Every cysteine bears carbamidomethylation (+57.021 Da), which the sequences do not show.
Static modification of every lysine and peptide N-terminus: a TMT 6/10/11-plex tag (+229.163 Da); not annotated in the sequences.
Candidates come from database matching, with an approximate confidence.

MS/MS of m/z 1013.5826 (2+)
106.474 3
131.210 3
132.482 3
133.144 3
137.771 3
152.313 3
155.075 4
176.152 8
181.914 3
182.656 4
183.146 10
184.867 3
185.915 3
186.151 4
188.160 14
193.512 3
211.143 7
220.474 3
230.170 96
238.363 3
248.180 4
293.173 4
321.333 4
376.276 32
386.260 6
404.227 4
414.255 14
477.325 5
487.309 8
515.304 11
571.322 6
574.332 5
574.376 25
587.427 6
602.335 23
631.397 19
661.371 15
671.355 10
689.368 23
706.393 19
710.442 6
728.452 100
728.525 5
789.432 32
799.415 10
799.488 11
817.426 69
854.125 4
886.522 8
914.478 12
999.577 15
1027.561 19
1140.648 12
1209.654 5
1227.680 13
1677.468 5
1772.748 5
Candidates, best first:
1. PSTSSQPILSAPGPTK (prob. 0.99)
PTMs: only the fixed ones; Bond coverage: 14 of 15; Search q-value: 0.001; Observed mass: 2025.151 Da
Assignments:
- 211.14: int. PI
- 230.17: whole tag
- 376.28: y1
- 386.26: a2
- 414.26: b2
- 477.33: y2
- 487.31: a3
- 515.30: b3
- 574.38: y3
- 602.34: b4
- 631.40: y4
- 661.37: a5
- 671.36: b5-H2O
- 689.37: b5
- 710.44: y5-H2O
- 728.45: y5
- 789.43: a6
- 799.42: b6-H2O
- 799.49: y6
- 817.43: b6
- 886.52: y7
- 914.48: b7
- 1027.56: b8
- 1140.65: b9
- 1227.68: b10

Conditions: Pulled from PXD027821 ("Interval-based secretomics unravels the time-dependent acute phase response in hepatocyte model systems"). This one is from Homo sapiens. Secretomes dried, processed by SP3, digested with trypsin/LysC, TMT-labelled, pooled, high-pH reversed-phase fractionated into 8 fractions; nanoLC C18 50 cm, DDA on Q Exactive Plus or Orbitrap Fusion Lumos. Conditions of this sample: material: secretome (cell culture supernatant). Enzyme used for proteolysis: trypsin.